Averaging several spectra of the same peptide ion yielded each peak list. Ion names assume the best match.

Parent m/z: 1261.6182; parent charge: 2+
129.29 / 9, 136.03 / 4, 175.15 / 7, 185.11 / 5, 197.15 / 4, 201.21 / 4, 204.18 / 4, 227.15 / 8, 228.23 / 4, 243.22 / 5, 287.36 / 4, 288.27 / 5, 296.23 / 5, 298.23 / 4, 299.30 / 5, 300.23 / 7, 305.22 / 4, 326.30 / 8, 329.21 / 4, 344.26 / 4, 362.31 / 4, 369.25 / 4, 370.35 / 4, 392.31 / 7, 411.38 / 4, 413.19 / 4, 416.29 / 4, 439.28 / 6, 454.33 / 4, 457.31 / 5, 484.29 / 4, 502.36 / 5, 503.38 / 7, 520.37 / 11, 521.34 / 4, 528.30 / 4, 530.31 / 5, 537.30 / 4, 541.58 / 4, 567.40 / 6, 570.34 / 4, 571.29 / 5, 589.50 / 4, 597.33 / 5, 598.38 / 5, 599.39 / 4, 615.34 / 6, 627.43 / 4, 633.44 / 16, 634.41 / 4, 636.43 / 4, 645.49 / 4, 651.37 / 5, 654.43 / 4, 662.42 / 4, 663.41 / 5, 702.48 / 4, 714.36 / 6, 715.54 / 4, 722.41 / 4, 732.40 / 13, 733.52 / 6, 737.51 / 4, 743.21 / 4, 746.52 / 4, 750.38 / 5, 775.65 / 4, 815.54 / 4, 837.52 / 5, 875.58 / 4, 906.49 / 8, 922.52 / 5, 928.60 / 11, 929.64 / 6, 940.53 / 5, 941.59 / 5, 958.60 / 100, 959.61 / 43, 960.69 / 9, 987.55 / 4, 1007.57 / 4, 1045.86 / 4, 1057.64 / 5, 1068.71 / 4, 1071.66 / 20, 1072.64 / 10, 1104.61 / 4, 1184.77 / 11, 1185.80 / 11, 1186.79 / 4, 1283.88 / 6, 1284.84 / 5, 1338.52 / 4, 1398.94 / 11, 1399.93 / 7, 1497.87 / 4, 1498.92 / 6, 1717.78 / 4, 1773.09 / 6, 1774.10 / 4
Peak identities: y2 (204.18), y3 (305.22), y4 (392.31), y5 (520.37), y6 (633.44), y9 (958.60), y10 (1071.66), y11 (1184.77), y12 (1283.88), y13 (1398.94), y14 (1497.87), y17 (1773.09), b7 (651.37), b8 (750.38), b9 (837.52), y1-H2O (129.29), y3-NH3 (288.27), y5-H2O (502.36), y5-NH3 (503.38), y6-H2O (615.34), y9-H2O (940.53), b2-H2O (185.11), b10-H2O (906.49), b11-H2O (1007.57), a2 (175.15), a8 (722.41), b8-H2O or y7 (732.40), y5 13C (521.34), y6 13C (634.41), y9 13C (959.61), y10 13C (1072.64), y12 13C (1284.84), y13 13C (1399.93), y17 13C (1774.10)
Suggested sequence: SDC[+57.0215]GSGSVSSTVDVLIPEVIQSTGK
Probability: 0.99
Could also be: none in contention
Formula: C104H176N28O42S; Theoretical neutral mass: 2521.2218 Da; Residues whose order the peaks leave open: S1-S7, S10-T11, P17-V19, G24-K25

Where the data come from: The sample was obtained from Zea mays. Fragmentation was carried out by HCD. The fragment scans are low resolution (about ±0.5 m/z).